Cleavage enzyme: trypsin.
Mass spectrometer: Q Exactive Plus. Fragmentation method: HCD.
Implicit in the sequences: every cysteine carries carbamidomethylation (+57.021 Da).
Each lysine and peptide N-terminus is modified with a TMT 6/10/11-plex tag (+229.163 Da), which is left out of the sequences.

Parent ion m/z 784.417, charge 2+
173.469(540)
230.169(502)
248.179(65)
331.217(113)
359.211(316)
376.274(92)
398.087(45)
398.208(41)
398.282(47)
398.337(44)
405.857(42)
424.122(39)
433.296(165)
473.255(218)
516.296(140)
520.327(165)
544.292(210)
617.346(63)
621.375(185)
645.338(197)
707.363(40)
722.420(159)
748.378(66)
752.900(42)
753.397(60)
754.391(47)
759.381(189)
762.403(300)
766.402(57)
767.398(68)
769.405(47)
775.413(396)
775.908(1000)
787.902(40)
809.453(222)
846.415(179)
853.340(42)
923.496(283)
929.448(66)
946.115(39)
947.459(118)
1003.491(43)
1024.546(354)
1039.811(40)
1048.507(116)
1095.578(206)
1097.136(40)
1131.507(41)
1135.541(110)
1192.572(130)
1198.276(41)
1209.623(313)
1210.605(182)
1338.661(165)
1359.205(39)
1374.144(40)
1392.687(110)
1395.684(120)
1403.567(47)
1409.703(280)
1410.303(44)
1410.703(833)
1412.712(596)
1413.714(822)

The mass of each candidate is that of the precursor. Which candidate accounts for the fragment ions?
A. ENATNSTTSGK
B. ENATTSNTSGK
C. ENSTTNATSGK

The answer is A.

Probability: 0.99
Fragment annotation:
230.17: whole tag
331.22: a1
359.21: b1
376.27: y1
433.30: y2
473.26: b2
516.30: a3
520.33: y3
544.29: b3
617.35: a4
621.38: y4
645.34: b4
722.42: y5
759.38: b5
775.41: parent-H2O++
775.91: parent-NH3++
809.45: y6
846.42: b6
923.50: y7
929.45: b7-H2O
947.46: b7
1024.55: y8
1048.51: b8
1095.58: y9
1135.54: b9
1209.62: y10